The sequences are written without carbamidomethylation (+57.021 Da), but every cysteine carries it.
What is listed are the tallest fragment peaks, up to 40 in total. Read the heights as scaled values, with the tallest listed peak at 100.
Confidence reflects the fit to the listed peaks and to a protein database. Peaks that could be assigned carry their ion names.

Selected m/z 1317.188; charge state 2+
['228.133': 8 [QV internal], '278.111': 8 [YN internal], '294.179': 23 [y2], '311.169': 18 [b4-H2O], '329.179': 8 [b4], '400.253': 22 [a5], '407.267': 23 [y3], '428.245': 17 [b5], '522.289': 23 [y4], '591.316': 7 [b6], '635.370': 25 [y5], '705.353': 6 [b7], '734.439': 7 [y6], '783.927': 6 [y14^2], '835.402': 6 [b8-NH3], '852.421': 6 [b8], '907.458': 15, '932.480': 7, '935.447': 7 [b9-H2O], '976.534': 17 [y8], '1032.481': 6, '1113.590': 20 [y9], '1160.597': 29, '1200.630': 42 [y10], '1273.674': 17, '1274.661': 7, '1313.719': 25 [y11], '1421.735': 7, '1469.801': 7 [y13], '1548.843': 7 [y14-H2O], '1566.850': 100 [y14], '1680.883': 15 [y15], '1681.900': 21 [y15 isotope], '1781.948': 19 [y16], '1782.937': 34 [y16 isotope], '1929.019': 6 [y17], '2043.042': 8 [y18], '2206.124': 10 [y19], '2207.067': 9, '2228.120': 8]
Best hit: GLTGVYNFTNPGVISHNQVLDLFK
How sure: 0.99
PTMs: none
Formula: C121H185N31O35
Matched intensity: 84%
Bonds covered: 17 of 23
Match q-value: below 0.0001
Protein match: RmlD-like substrate binding domain-containing protein (PHATRDRAFT_23281, B7GAV2)
Precursor neutral mass: 2632.361 Da

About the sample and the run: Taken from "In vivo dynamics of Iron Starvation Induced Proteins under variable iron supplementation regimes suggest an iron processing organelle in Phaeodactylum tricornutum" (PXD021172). Sample: Phaeodactylum tricornutum. The sample: material: cells. The enzyme used for digestion was trypsin. Acquired on Q Exactive Plus.